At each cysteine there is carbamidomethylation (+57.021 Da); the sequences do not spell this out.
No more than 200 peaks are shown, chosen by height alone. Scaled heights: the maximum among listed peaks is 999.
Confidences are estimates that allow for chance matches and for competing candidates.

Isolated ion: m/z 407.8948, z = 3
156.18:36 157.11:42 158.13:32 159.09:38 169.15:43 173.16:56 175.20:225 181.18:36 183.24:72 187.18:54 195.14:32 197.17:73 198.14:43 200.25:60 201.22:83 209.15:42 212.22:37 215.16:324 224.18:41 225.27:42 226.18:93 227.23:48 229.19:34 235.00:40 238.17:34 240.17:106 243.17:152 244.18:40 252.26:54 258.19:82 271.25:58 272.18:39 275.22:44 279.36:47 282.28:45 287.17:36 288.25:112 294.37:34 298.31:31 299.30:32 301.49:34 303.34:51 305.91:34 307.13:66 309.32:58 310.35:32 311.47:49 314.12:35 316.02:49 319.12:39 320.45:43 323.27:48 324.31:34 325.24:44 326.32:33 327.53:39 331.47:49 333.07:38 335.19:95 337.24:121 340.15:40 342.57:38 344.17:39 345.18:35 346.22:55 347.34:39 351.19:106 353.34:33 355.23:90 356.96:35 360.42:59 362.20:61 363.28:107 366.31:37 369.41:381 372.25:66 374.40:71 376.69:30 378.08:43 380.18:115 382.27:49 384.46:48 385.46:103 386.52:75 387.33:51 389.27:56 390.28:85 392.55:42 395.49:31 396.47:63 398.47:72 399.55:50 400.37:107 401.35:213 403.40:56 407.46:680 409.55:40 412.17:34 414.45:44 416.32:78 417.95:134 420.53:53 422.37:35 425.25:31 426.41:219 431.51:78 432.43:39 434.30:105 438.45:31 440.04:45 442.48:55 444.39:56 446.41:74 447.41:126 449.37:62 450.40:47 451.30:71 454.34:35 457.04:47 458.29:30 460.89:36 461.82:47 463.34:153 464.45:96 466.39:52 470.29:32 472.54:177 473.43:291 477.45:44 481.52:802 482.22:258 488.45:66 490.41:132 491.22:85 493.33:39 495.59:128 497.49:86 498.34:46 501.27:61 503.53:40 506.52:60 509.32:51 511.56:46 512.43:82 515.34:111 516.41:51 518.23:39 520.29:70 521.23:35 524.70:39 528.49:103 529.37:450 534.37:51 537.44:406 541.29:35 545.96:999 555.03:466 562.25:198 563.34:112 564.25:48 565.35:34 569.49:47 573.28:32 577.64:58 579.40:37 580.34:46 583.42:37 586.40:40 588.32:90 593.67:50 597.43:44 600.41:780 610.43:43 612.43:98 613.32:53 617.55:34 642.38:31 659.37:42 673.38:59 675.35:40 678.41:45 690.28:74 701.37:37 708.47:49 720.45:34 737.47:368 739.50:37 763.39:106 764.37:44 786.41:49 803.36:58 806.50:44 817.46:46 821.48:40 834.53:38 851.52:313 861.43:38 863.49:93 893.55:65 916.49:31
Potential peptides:
- LEQNHAQLLR: 99%
PTMs: none
Chemical formula: C52H88N18O16
Precursor error: +0.0 ppm
Share of listed intensity explained: 30%
Backbone bonds with an ion: 9 of 9
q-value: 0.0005
Observed mass: 1220.663 Da
Peak annotations: y1 (175.20) | y3++ (201.22) | a2 (215.16) | b2 (243.17) | y2 (288.25) | y6++ (369.41) | y3 (401.35) | y7++ (426.41) | y8++ (490.41) | b9-H2O++ (515.34) | y4 (529.37) | y9-H2O++ (545.96) | y9++ (555.03) | y5 (600.41) | y6 (737.47) | y7 (851.52)

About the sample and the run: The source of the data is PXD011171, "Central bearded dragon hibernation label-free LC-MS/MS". Organism: Pogona vitticeps. The proteins underwent trypsin digestion. Data acquired on Orbitrap Fusion Lumos. Fragment tolerance: 0.5 m/z.